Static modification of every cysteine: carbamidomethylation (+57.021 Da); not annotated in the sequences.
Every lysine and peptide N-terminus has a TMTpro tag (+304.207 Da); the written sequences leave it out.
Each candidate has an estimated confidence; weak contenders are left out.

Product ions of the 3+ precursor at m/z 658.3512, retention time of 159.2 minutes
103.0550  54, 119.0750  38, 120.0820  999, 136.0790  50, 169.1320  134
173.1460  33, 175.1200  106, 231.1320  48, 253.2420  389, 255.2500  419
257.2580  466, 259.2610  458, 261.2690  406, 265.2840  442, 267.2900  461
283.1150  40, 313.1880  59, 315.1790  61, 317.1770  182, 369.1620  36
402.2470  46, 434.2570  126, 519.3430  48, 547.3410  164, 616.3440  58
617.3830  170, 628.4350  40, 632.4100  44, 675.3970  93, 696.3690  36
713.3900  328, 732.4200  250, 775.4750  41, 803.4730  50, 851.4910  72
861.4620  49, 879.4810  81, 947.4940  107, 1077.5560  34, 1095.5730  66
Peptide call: EIQGFFSFPVDNLR
Probability correct: 0.99
Modified residues: only the fixed ones
Measured neutral mass: 1972.032 Da
Fragment assignments: y1 at 175.1200, y3 at 402.2470, y5 at 616.3440, y6 at 713.3900, y8 at 947.4940, b1 at 434.2570, b2 at 547.3410, b3 at 675.3970, b4 at 732.4200, b5 at 879.4810, y6-17 at 696.3690, y9-17 at 1077.5560, b5-18 at 861.4620, b7-18 at 1095.5730, a2 at 519.3430, a5 at 851.4910, immonium F at 120.0820

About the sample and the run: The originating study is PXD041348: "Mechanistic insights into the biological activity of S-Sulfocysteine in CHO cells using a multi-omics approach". Organism: Cricetulus griseus. The sample: run type: fraction series; strain: CHO-K1 GS; material: cells; extract: tryptic peptides, high pH reversed-phase fraction; fraction: fraction 4. Digestion protease: trypsin. What were the spectra measured on? timsTOF Pro.